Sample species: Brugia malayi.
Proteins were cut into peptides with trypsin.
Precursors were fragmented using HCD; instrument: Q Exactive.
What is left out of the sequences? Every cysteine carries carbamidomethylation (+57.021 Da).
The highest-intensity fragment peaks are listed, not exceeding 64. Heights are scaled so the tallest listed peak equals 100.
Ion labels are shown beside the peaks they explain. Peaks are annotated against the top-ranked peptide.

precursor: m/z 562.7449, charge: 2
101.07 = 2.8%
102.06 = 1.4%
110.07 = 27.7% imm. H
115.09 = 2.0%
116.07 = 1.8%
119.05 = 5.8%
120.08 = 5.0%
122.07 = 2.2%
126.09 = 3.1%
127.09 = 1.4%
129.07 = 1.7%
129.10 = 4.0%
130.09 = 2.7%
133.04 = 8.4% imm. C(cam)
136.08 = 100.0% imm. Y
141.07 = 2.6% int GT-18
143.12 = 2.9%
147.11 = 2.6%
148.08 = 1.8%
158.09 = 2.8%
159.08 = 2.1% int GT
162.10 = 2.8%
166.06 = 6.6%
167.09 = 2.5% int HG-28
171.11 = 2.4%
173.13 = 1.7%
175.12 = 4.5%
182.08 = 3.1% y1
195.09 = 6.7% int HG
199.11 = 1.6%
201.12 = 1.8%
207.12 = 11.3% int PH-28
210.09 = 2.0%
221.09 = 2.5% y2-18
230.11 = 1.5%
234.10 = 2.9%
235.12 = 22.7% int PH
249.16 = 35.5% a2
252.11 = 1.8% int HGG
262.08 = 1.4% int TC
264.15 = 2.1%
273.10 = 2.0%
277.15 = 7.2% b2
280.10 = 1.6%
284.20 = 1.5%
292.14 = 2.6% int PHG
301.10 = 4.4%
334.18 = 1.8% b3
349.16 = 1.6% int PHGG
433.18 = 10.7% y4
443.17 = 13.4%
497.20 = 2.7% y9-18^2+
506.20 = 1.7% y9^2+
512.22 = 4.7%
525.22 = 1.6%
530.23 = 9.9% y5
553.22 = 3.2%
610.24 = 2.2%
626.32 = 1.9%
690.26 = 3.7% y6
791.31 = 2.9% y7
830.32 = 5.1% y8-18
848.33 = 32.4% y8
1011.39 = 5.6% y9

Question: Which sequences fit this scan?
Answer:
1) LYGTCPHGGY: very strong